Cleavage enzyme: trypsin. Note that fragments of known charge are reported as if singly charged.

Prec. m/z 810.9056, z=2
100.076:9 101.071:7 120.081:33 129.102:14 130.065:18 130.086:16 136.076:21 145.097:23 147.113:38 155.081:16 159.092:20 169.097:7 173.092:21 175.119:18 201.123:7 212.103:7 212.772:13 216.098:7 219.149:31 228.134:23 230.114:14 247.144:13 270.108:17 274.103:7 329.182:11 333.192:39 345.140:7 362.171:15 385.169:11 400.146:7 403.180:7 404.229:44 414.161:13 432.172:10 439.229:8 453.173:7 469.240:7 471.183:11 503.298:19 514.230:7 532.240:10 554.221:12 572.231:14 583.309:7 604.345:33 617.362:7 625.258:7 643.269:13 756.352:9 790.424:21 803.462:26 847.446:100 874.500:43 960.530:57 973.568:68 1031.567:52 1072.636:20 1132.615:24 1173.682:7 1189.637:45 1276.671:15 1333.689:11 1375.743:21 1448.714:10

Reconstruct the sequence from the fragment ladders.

The 2+ precursor at m/z 810.9056 corresponds to a neutral mass of 1619.797 Da.

y ladder as read from the C-terminus, with water plus a proton (19.018) as the base:
y1 147.113: +128.095 = K
y2 333.192: +186.079 = W
y3 404.229: +71.037 = A
y4 503.298: +99.069 = V
y5 604.345: +101.047 = T
y6 790.424: +186.079 = W
y7 847.446: +57.022 = G
y8 960.530: +113.084 = L/I
y9 1031.567: +71.037 = A
y10 1132.615: +101.048 = T
y11 1189.637: +57.022 = G
y12 1276.671: +87.034 = S
y13 1333.689: +57.018 = G
y14 1448.714: +115.025 = D
From the last y ion to the whole peptide (MH+): 172.09 = tentatively A + T, order unknown

b series, read from the N-terminus, starting from a proton (1.007):
b2 173.092: +172.085 = tentatively A + T, order unknown
b4 345.140: +172.048 = tentatively D + G, order unknown
b5 432.172: +87.032 = S

What the steps support is [172.085 Da]DGSGTALGWTVAWK; they leave the rest open. Each L may be isoleucine.

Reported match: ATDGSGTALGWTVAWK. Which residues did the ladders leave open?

AT weighs 172.085, for the gap of 172.085.
Total: 1619.794 Da calculated, 1619.797 Da from the precursor.

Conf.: 0.99
Fragment assignments: y(7) 847.446 | y(8) 960.530 | y(9) 1031.567 | y(11) 1189.637 | y(3) 404.229 | y(2) 333.192 | y(1) 147.113 | y(5) 604.345 | y(10) 1132.615 | a(2) 145.097 | b(2) 173.092 | y(6) 790.424 | immonium W 159.092 | y(4) 503.298 | b(3)-H2O 270.108 | y(1)-NH3 130.086 | b(2)-H2O 155.081 | y(12) 1276.671 | b(7)-H2O 572.231 | internal-GTA 230.114 | y(1)-H2O 129.102 | b(5)-H2O 414.161 | b(8)-H2O 643.269 | b(6)-H2O 471.183 | y(13) 1333.689 | y(14) 1448.714 | b(5) 432.172 | b(9)-H2O 756.352 | internal-GTA-H2O 212.103 | internal-TDG 274.103 | b(4) 345.140 | internal-TV 201.123